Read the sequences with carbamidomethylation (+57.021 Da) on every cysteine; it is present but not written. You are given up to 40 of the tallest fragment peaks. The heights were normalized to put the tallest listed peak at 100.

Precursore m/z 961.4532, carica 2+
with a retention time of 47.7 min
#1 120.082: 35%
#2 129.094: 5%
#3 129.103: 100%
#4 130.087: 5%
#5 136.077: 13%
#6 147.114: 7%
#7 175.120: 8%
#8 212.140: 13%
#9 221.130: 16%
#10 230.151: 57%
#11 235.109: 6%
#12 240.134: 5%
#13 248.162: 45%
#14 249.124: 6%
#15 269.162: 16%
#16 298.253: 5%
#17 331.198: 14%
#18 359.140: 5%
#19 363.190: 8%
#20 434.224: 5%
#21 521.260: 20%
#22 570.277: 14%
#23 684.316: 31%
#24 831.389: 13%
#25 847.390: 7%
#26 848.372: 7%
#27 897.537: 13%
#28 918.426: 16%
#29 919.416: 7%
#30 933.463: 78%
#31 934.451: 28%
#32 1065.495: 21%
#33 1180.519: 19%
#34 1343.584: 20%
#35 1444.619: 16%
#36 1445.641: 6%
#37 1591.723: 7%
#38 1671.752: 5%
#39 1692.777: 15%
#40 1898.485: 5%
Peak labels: {"120.082": "imm. F", "129.103": "y1-H2O+", "130.087": "y1-NH3+", "136.077": "imm. Y", "147.114": "y1+", "212.140": "b2-H2O+", "221.130": "int. TF-CO", "230.151": "b2+", "235.109": "int. FS", "248.162": "y2+", "249.124": "int. TF", "331.198": "b3+", "363.190": "y3+", "434.224": "y4+", "521.260": "y5+", "684.316": "y6+", "831.389": "y7+", "918.426": "y8+", "1065.495": "y9+", "1180.519": "y10+", "1343.584": "y11+", "1444.619": "y12+", "1591.723": "y13+", "1692.777": "y14+"}
Suggested sequence: TKTFTYDFSFYSADTK
Probability: 0.99
Error: +7.1 ppm | Matched intensity: 70% | Backbone bonds with an ion: 14 of 15 | Measured neutral mass: 1920.892 Da

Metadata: Sample: Homo sapiens. Digestion was done with trypsin. Which fragmentation method? HCD.